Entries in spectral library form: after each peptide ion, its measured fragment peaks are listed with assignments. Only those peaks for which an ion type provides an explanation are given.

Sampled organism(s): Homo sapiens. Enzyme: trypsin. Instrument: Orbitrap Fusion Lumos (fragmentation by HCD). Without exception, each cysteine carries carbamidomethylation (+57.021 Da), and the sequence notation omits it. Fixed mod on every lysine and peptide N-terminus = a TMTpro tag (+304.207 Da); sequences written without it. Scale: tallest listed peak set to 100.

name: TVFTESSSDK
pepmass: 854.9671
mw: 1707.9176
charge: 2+
mz_values: [305.21, 406.26, 451.32, 505.33, 652.40, 740.41, 753.45, 827.44, 845.96, 882.49, 956.49, 969.52, 1057.53, 1204.60, 1258.61]
intensity_values: [29, 56, 100, 45, 33, 29, 25, 47, 31, 48, 30, 20, 47, 35, 44]
ion: ["intact tag", "b1", "y1", "b2", "b3", "y4", "b4", "y5", "precursor-H2O^2", "b5", "y6", "b6", "y7", "y8", "b9"]
Est. probability: 0.99

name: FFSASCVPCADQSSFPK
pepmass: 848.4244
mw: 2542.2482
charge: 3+
mz_values: [120.08, 230.10, 244.09, 258.09, 274.69, 305.21, 329.13, 347.10, 444.15, 451.32, 452.28, 548.37, 572.21, 599.35, 659.24, 668.37, 686.38, 695.44, 720.86, 729.43, 739.41, 757.42, 782.47, 826.44, 844.45, 869.51, 976.49, 980.54, 986.47, 997.56, 1004.48, 1075.56, 1103.55, 1112.59, 1183.63, 1360.63, 1440.71, 1546.70]
intensity_values: [3, 6, 2, 14, 5, 5, 9, 3, 20, 12, 8, 100, 10, 9, 5, 6, 11, 12, 4, 2, 2, 13, 11, 6, 14, 12, 13, 4, 10, 4, 40, 11, 48, 4, 3, 2, 8, 3]
ion: ["imm. F", "int(PC-CO)", "int(DQ)", "int(PC)", "y2^2", "intact tag", "int(PCA)", "int(CAD)", "int(PCAD)", "y1", "b1", "y2", "int(PCADQ)", "b2", "int(PCADQS)", "b3-H2O", "b3", "y3", "y10^2", "a4", "b4-H2O", "b4", "y4", "b5-H2O", "b5", "y5", "a6", "y6-NH3", "b6-H2O", "y6", "b6", "a7", "b7", "y7", "y8", "b9", "y10", "b11"]
Est. probability: 0.99

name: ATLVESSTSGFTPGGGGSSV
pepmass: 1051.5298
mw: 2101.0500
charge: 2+
mz_values: [212.10, 259.10, 269.12, 305.21, 326.15, 376.25, 413.18, 477.30, 590.38, 599.28, 617.29, 689.45, 718.34, 818.49, 887.51, 905.53, 974.55, 992.56, 993.56, 1075.59, 1162.62, 1219.65, 1237.66, 1238.66, 1356.73, 1357.74, 1384.73, 1385.73, 1485.77]
intensity_values: [6, 5, 9, 6, 11, 10, 9, 18, 24, 6, 100, 29, 17, 33, 7, 14, 15, 9, 11, 10, 8, 7, 12, 15, 10, 12, 22, 24, 8]
ion: ["int(PGG)", "int(GGGS)", "int(PGGG)", "intact tag", "int(PGGGG)", "b1", "int(PGGGGS)", "b2", "b3", "y8-H2O", "y8", "b4", "y9", "b5", "b6-H2O", "b6", "b7-H2O", "b7", "b7 13C", "b8-H2O", "b9-H2O", "b10-H2O", "b10", "b10 13C", "a11", "a11 13C", "b11", "b11 13C", "b12"]
Est. probability: 0.99